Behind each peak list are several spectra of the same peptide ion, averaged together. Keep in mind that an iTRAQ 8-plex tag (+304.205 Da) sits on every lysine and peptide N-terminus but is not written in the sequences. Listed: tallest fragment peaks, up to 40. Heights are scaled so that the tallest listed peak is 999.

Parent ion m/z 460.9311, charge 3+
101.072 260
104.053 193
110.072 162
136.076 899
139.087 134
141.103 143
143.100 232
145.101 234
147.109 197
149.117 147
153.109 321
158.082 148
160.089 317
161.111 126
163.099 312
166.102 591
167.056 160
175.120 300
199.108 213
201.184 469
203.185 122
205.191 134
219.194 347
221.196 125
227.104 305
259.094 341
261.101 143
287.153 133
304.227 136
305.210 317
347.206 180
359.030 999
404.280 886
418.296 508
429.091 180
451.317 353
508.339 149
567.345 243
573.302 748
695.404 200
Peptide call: VYQLPEATR (99%)
Modifications: only the fixed ones
Chemical formula: C55[13C]7H101N16[15N]O18
Calculated monoisotopic mass: 1379.7716 Da
Intensity explained: 34%
What each peak is: 136.08 is Y immonium, 404.28 is b1, 573.30 is y5, 305.21 is whole tag, 175.12 is y1, 101.07 is Q immonium, 567.35 is b2, 695.40 is b3, 347.21 is y3, 287.15 is y5^2

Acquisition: Material from Escherichia coli was analysed. Fragmentation was carried out by HCD.